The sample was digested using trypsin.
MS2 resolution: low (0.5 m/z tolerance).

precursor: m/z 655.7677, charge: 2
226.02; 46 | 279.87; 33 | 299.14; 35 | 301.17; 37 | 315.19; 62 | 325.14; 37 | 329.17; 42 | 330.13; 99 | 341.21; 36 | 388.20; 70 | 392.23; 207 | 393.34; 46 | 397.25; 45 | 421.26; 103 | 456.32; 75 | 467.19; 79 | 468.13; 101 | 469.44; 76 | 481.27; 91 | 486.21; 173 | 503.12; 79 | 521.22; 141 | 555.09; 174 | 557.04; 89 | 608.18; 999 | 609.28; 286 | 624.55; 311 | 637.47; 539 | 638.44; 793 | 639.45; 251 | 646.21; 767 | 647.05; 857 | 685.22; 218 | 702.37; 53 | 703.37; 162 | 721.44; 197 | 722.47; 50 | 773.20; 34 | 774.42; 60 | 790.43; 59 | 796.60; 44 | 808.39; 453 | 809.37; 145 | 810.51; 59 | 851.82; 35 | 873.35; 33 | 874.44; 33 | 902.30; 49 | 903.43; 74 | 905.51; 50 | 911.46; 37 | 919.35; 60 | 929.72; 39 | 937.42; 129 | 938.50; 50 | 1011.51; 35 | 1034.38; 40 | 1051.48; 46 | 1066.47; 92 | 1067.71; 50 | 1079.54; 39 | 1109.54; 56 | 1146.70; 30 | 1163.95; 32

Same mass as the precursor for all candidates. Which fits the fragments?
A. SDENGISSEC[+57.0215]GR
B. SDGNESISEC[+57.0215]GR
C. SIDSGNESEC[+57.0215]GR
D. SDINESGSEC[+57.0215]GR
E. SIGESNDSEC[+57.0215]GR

Candidate B, SDGNESISEC[+57.0215]GR. Matches among the b and y ions: 10 for A, 14 for B, 8 for C, 9 for D and 7 for E.

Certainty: confident, 99%
Identified fragments: 392.23 is y3, 393.34 is y3 isotope, 486.21 is b5-17, 503.12 is b5, 521.22 is y4, 555.09 is y10(2+), 608.18 is y5, 609.28 is y5 isotope, 647.05 is parent-18(2+), 685.22 is b7-18, 703.37 is b7 or y6-18, 721.44 is y6, 722.47 is y6 isotope, 808.39 is y7, 809.37 is y7 isotope, 902.30 is b9-17, 919.35 is b9, 937.42 is y8, 938.50 is y8 isotope, 1034.38 is y9-17, 1051.48 is y9, 1079.54 is b10